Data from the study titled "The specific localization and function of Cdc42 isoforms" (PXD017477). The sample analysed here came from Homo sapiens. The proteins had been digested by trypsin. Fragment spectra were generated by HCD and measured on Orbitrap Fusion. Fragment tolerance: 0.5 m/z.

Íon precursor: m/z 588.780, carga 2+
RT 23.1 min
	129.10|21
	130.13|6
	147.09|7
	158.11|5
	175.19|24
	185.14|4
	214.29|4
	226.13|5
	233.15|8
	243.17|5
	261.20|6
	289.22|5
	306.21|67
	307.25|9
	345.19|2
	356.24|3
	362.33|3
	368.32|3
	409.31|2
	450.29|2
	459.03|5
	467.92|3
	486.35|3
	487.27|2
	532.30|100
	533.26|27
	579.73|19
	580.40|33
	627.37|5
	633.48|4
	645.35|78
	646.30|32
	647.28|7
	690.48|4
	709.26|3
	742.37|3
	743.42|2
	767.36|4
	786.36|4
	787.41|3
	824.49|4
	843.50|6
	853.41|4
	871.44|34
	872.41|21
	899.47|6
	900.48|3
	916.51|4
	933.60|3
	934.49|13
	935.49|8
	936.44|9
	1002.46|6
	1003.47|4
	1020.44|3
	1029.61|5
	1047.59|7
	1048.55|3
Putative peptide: EMLRDPEMR
Estimated confidence: 99%
Modifications: none
Formula: C47H81N15O16S2
Monoisotopic mass: 1175.5427 Da
Organism: Homo sapiens
Precursor neutral mass: 1175.545 Da
Order not shown by the fragments: L3-D5
Explained peaks: y4 532.30 | b5 645.35 | y2 306.21 | b7 871.44 | b5 M+1 646.30 | y4 M+1 533.26 | y1 175.19 | b7 M+1 872.41 | precursor-H2O++ 579.73 | a2 233.15 | y8 1047.59 | b8 1002.46 | b2 261.20 | y7-NH3 899.47 | y2-NH3 289.22 | b5-H2O 627.37 | y8-H2O 1029.61 | b2-H2O 243.17 | y1-NH3 158.11 | y6-NH3 786.36 | b8 M+1 1003.47 | b7-H2O 853.41 | y7 916.51 | y7-NH3 M+1 900.48 | y8 M+1 1048.55 | b3-H2O 356.24 | b6 742.37